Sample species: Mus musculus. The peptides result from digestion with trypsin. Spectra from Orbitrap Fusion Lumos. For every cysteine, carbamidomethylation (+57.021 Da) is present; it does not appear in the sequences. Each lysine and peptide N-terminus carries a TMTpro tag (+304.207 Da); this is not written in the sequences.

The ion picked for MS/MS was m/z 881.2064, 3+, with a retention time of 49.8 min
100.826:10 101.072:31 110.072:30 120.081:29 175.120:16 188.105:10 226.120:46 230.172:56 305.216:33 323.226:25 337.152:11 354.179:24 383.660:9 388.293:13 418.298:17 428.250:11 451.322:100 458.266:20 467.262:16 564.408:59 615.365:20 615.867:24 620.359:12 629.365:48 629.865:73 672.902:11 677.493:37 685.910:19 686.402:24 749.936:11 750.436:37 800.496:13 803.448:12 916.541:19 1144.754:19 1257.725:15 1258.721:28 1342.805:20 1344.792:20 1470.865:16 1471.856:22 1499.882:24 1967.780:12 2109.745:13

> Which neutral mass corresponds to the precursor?
Mass (neutral) 2640.597 Da, computed as (m/z − 1.00728) × 3.

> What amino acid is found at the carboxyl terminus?
Lysine (K)

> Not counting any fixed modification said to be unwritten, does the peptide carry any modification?
Negative.

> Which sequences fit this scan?
#1 LRPEDITQIQPQQLLLK (prob. 99%)

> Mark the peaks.
451.322 y1 | 564.408 y2 | 677.493 y3 | 418.298 b1 | 800.496 b4 | 458.266 b5^2 | 1257.725 b8 | 629.365 b8^2 | 685.910 b9^2 | 749.936 b10^2 | 620.359 b8-H2O^2 | 354.179 internal-QPQ | 467.262 internal-QIQP | 101.072 Imm-Q | 305.216 intact tag | 629.865 b8^2 isotope

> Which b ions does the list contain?
b1, b4, b5, b8, b9 and b10.

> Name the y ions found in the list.
y1, y2 and y3.

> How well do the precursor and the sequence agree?
Theoretical m/z 881.2014; mass error +5.7 ppm.